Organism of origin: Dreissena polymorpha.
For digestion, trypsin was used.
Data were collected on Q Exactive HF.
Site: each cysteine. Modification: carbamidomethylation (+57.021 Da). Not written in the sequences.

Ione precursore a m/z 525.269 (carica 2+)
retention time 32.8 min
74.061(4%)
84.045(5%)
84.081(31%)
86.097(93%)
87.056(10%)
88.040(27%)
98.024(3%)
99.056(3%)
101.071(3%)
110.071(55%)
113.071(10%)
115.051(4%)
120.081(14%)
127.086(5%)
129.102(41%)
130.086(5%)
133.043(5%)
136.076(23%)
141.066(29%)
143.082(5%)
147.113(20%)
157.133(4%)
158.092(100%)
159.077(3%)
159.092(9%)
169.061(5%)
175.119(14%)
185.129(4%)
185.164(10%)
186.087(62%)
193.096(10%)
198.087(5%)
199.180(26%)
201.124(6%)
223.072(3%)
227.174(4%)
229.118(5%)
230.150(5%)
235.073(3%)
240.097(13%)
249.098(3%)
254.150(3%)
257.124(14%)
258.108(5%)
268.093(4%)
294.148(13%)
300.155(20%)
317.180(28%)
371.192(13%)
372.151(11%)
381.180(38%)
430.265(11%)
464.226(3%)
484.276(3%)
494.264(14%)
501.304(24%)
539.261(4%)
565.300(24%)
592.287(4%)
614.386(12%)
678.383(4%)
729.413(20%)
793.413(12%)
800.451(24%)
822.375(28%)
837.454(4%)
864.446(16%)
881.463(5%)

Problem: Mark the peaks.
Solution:
84.081,K-NH3 immonium
86.097,L/I immonium
87.056,a1
88.040,D immonium
129.102,y1-H2O
130.086,y1-NH3
143.082,internal AA
147.113,y1
157.133,internal IA-CO
158.092,a2
169.061,b2-NH3
185.129,internal IA
186.087,b2
201.124,internal IS
229.118,internal DI
230.150,y2-CH4SO
235.073,internal SM[Oxidation]
240.097,b3-NH3
257.124,b3
258.108,internal AAD
294.148,y2
300.155,internal ADI
317.180,y3-CH4SO
371.192,internal AADI
372.151,b4
381.180,y3
430.265,y4-CH4SO
494.264,y4
501.304,y5-CH4SO
565.300,y5
614.386,y6-CH4SO
678.383,y6
729.413,y7-CH4SO
793.413,y7
800.451,y8-CH4SO
864.446,y8

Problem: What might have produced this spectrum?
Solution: {"NAADIAISM[Oxidation]K": 0.99}

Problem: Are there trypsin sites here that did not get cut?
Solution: It has none.

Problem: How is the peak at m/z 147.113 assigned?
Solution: Identity of m/z 147.113: y1 - the last residue (K), charge 1+.